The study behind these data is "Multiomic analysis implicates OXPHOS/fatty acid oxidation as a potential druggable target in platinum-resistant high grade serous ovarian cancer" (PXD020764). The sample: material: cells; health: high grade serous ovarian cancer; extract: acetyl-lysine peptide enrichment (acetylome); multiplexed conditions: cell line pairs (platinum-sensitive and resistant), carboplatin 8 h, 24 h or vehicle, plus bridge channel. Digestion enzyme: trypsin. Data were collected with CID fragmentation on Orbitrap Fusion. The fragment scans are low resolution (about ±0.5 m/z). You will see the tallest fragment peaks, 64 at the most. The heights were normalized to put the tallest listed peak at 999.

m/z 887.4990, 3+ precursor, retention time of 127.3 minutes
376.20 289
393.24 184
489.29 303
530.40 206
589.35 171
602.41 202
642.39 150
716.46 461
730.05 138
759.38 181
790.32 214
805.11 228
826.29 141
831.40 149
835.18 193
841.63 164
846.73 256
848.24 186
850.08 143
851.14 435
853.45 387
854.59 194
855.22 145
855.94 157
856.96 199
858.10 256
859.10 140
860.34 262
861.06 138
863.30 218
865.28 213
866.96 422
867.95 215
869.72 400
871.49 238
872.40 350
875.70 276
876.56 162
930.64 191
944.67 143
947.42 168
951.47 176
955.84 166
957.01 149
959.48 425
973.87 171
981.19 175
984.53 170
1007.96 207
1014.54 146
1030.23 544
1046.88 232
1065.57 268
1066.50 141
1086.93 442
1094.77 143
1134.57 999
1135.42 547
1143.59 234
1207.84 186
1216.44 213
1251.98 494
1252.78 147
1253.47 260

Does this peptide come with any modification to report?
Yes. Modification entry: a TMT 6/10/11-plex tag on the N-terminus, acetylation on K4 and a TMT 6/10/11-plex tag on K19.

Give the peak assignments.
376.20: y1 +K[TMT6plex]
489.29: y2 +L
602.41: y3 +I
716.46: y4 +N
853.45: y5 +H
984.53: y6 +M
642.39: y9^2 +VAE
851.14: y13^2
951.47: y15^2 +TV
589.35: b3 +[TMT6plex]-FVI
759.38: b4 +K[Acetyl]
959.48: b6 +TV
1030.23: b16^2
1086.93: b17^2 +I
854.59: y5 13C

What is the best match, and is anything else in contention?
[TMT6plex]-FVIK[Acetyl]TVSSEDVAEMHNILK[TMT6plex]
Posterior probability: 0.99

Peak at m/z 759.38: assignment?
The annotation at m/z 759.38 is b4, which stands for the first 4 residues (FVIK), charge 1+.